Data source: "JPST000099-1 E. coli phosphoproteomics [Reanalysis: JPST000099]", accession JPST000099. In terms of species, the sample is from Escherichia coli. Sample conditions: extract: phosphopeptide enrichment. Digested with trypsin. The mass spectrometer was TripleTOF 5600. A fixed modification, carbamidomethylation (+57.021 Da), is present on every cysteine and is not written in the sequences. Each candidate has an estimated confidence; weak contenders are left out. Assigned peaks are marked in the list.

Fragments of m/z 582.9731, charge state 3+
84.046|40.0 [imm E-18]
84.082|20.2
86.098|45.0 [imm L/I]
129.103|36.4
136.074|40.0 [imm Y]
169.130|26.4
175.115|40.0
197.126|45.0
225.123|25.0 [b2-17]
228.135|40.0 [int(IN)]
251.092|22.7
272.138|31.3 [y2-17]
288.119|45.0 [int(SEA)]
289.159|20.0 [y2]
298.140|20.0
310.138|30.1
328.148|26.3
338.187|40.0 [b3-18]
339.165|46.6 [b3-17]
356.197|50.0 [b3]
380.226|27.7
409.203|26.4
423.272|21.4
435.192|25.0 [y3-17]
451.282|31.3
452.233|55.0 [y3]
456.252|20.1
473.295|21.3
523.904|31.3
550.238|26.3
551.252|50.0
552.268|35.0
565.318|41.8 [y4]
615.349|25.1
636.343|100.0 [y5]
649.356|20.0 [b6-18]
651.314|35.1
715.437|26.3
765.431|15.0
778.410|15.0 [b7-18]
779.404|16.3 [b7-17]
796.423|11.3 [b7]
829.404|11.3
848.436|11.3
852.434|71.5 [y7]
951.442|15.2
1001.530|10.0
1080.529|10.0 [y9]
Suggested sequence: QINLPTEVSEAIYNR (confidence 99%)
Monoisotopic mass: 1745.8948 Da; Error: +1.5 ppm; Matched intensity: 53%; Bonds covered: 8 of 14; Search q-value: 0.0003; Protein: Modulator of FtsH protease HflC (hflC, P0ABC5); Residues: 212-226; Residues whose order the peaks leave open: Q1-N3, L4-T6, S9-E10, N14-R15